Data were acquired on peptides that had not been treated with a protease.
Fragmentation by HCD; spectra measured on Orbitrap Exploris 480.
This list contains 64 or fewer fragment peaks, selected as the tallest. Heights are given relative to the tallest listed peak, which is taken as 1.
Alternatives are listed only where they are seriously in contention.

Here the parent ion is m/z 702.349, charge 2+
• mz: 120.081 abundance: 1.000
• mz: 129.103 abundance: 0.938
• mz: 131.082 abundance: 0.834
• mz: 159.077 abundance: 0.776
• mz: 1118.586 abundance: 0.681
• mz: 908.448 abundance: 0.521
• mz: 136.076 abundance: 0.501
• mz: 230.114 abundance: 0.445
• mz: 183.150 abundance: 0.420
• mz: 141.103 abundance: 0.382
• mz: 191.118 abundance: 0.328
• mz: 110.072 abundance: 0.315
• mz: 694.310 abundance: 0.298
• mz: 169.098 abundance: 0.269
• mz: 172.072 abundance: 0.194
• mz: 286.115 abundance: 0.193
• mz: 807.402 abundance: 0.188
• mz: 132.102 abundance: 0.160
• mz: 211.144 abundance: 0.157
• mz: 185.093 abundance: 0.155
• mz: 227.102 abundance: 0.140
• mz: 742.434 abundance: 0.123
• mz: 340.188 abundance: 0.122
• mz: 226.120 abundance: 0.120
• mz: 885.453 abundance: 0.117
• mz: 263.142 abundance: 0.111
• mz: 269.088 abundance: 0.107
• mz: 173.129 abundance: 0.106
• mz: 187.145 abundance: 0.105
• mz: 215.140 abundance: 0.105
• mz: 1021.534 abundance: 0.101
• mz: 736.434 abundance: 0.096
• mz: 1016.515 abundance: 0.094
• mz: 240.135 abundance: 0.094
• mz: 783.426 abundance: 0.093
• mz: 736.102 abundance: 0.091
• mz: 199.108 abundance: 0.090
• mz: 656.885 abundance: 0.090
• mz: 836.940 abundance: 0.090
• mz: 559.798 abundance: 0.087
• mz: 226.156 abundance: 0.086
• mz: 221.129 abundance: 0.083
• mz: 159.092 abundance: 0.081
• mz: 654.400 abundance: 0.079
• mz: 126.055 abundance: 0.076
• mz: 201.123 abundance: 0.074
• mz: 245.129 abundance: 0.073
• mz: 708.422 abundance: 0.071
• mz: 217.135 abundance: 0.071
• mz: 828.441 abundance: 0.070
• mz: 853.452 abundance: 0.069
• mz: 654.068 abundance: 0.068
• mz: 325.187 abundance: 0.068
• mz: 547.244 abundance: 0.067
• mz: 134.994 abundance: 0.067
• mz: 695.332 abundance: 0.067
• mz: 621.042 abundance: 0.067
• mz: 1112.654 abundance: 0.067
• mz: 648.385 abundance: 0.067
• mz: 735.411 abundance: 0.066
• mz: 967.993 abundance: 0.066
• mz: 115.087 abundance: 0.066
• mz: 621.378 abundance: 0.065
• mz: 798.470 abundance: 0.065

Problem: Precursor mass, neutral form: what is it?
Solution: With 1.00728 as the proton mass, (m/z − 1.00728) × 2 = 1402.683 Da.

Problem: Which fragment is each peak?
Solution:
| m/z | ion |
|---|---|
| 120.08 | imm F |
| 172.07 | b2 |
| 269.09 | b3-NH3 |
| 286.12 | b3 |
| 325.19 | internal-NPI |
| 547.24 | y4 |
| 559.80 | y9²⁺ |
| 807.40 | y6 |
| 908.45 | y7 |
| 1021.53 | y8 |
| 1118.59 | y9 |

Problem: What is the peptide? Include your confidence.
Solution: NGNPITIFQERD 0.99

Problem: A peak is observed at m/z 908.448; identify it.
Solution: m/z 908.448 represents y7, namely the last 7 residues (TIFQERD), charge 1+.

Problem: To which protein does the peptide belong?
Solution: Glyceraldehyde-3-phosphate dehydrogenase (GAPDH, P04406, Homo sapiens), residues 70 to 81.

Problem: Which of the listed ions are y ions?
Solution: y4, y6, y7, y8 and y9.

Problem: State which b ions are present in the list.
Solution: b2 and b3.